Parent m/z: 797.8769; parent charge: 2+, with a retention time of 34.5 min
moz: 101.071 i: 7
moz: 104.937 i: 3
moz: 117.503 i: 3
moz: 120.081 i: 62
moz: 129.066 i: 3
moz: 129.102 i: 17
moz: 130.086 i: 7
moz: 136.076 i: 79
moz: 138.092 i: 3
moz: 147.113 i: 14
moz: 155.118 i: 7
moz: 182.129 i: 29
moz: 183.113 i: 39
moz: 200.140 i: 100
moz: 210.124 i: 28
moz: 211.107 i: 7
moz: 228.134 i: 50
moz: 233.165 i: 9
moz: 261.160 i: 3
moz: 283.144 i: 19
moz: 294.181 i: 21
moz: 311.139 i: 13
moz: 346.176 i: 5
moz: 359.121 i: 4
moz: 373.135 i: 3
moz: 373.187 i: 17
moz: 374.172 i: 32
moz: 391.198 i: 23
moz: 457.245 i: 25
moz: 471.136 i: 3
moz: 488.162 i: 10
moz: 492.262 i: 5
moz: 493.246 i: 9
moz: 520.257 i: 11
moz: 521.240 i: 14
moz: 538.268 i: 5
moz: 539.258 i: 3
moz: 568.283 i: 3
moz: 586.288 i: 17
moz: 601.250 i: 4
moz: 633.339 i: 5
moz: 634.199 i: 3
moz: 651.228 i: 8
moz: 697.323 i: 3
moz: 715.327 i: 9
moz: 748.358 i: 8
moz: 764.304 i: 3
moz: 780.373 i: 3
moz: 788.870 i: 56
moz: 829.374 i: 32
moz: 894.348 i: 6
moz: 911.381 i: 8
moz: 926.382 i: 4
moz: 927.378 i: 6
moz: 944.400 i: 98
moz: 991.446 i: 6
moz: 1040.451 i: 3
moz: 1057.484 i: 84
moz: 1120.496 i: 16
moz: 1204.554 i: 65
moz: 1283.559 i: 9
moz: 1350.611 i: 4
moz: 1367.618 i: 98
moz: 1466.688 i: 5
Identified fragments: a1 101.07; Imm-F 120.08; y1-H2O 129.10; y1-NH3 130.09; Imm-Y 136.08; y1 147.11; a2 200.14; b2-H2O 210.12; b2-NH3 211.11; b2 228.13; int FI-CO 233.17; int FI 261.16; int YF-CO 283.14; y2 294.18; int YF 311.14; int DNE 359.12; int NEE 373.14; b3-H2O 373.19; b3-NH3 374.17; b3 391.20; y3 457.25; int DNEE 488.16; b4-H2O 520.26; b4-NH3 521.24; b4 538.27; y4-H2O 568.28; y4 586.29; b5-H2O 633.34; y5-H2O 697.32; y5 715.33; parent-H2O++ 788.87; y6 829.37; y7-H2O 926.38; y7-NH3 927.38; y7 944.40; b8-H2O 991.45; y8-NH3 1040.45; y8 1057.48; b9-H2O 1120.50; y9 1204.55; b10-H2O 1283.56; y10 1367.62; y11 1466.69
Candidate sequences:
  QVYFIDNEEYFK	99%
PTMs: none; Calculated monoisotopic mass: 1593.7351 Da; Precursor mass error: +2.6 ppm; Explained intensity: 87%; Bond coverage: 11 of 11; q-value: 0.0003; Protein: starch synthase (Celly_1050, F0RES4); Location: 90-101; Protein's organism: Cellulophaga lytica; Observed mass: 1593.739 Da

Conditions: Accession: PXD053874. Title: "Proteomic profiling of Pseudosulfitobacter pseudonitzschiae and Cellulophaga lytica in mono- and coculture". Organisms in this study: Cellulophaga lytica and Pseudosulfitobacter pseudonitzschiae. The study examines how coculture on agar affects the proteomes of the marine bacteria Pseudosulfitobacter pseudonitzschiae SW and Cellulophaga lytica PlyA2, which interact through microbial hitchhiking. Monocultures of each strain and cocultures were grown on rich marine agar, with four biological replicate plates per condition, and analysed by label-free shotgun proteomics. Experimental condition: material: cells from agar colonies; medium: RMAR agar (1.2% agar). The protease here was trypsin. The spectra come from Orbitrap Exploris 480, and fragmentation was by HCD.